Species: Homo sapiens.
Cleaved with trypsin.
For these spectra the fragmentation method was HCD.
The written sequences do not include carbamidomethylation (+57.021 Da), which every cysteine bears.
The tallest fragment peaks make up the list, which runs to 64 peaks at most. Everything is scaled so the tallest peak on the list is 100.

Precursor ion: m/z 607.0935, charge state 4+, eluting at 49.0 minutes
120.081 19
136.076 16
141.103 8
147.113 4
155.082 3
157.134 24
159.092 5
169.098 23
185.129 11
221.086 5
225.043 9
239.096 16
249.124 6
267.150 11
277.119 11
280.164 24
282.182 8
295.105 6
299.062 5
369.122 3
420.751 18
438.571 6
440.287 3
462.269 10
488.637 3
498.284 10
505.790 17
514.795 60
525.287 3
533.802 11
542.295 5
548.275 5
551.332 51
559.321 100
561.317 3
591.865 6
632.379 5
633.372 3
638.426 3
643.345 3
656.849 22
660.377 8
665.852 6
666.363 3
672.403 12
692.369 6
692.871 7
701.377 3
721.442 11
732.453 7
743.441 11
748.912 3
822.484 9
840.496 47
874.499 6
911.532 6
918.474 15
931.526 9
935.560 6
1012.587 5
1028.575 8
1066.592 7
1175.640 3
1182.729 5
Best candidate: ALPLTKVVQNDAYTAPALPSSIR, probability 0.90
Calculated monoisotopic mass: 2424.3377 Da
Precursor error: +3.0 ppm
Matched intensity: 47%
Protein: Polymerase delta-interacting protein 3 (POLDIP3, Q9BY77)
Residues: 224-246
Observed mass: 2424.345 Da
Order taken from the database: A1-L2, L4-A12, S20-R23
Fragment matches:
Y immonium	136.076
internal AP-CO	141.103
a2	157.134
internal AP	169.098
b2	185.129
y5++	280.164
b3	282.182
y8++	420.751
internal PLTK	440.287
y4	462.269
y10-NH3++	498.284
y5-NH3	542.295
y5	559.321
internal PLTKVV	638.426
y6	672.403
y7	743.441
b14-H2O++	748.912
y8-H2O	822.484
y8	840.496
y9	911.532
y10	1012.587
y11	1175.640